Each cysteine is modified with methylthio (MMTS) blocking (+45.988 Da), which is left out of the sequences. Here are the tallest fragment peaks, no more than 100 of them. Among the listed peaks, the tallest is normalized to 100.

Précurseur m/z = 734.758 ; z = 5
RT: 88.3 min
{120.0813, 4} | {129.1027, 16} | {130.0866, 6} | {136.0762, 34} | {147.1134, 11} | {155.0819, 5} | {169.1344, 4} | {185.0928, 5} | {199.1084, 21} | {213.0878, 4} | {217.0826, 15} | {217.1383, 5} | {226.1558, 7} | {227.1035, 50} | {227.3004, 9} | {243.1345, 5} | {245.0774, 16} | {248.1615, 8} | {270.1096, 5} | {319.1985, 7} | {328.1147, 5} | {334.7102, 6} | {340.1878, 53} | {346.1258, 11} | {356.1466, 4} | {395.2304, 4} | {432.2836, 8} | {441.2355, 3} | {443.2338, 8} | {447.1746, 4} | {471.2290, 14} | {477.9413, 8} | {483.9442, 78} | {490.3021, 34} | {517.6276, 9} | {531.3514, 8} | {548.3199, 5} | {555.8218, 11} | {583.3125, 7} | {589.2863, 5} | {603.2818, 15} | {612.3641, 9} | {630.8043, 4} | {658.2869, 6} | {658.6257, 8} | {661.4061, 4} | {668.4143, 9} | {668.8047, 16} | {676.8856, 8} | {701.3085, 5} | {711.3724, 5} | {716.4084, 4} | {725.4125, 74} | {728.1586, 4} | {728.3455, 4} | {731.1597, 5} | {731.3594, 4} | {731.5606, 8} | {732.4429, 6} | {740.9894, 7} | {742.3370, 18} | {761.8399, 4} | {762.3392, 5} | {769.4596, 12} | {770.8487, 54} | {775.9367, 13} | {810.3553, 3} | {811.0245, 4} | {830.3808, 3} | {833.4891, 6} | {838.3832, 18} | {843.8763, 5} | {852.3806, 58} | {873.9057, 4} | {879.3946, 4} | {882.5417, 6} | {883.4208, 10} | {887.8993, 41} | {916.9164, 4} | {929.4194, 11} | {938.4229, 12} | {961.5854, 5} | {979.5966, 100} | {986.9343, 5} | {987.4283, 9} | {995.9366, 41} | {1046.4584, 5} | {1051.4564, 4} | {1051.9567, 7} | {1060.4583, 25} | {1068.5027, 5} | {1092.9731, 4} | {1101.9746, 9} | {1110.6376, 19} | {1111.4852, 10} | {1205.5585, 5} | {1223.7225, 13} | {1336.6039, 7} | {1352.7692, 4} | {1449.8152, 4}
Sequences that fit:
1. KPEDIGAGDQGHMFGYATDETPELMPLTHVLATK - about even
2. KPEEVGAGDQGHMFGYATDETPELMPLTHVLATK - about even
More than one sequence is compatible with the scan.
Observed mass: 3668.754 Da
Peaks accounted for (top candidate):
147.1134 y1
248.1615 y2
319.1985 y3
432.2836 y4
531.3514 y5
668.4143 y6
334.7102 y6(2+)
769.4596 y7
882.5417 y8
979.5966 y9
490.3021 y9(2+)
1110.6376 y10
555.8218 y10(2+)
1223.7225 y11
612.3641 y11(2+)
1352.7692 y12
676.8856 y12(2+)
1449.8152 y13
725.4125 y13(2+)
483.9442 y13(3+)
775.9367 y14(2+)
517.6276 y14(3+)
226.1558 b2
583.3125 b5
711.3724 b7
883.4208 b9
1068.5027 b11
1205.5585 b12
603.2818 b12(2+)
1336.6039 b13
668.8047 b13(2+)
742.3370 b14(2+)
770.8487 b15(2+)
852.3806 b16(2+)
887.8993 b17(2+)
938.4229 b18(2+)
995.9366 b19(2+)
1060.4583 b20(2+)
740.9894 b21(3+)
129.1027 y1-H2O
130.0866 y1-NH3
961.5854 y9-H2O
716.4084 y13-H2O(2+)
227.1035 b4-NH3(2+)
761.8399 b15-H2O(2+)
762.3392 b15-NH3(2+)
929.4194 b18-H2O(2+)
986.9343 b19-H2O(2+)
987.4283 b19-NH3(2+)
1101.9746 b21-H2O(2+)
731.1597 p-H2O(5+)
731.3594 p-NH3(5+)
199.1084 internal-TP
217.0826 internal-TD
243.1345 internal-EL
245.0774 internal-ED
328.1147 internal-TDE-H2O
340.1878 internal-PEL
346.1258 internal-TDE
441.2355 internal-TPEL
443.2338 internal-MPLT
447.1746 internal-TDET
471.2290 internal-PELM
548.3199 internal-PLTHV
661.4061 internal-PLTHVL
120.0813 imm(F)
136.0762 imm(Y)
731.5606 p-NH3(5+)+i

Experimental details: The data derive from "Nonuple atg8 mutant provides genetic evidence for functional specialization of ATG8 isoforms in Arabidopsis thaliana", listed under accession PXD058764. Taxon: Arabidopsis thaliana. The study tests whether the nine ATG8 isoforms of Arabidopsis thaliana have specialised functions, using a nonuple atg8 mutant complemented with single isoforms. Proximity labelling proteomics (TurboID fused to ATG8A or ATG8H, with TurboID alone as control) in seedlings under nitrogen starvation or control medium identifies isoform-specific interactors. Recorded for this sample: strain: Col-0; material: seedlings, 7-day-old; extract: streptavidin pull-down of biotinylated proteins, on-bead trypsin digest. Enzymatic digestion was performed using trypsin. Acquired on Orbitrap Exploris 480 with HCD.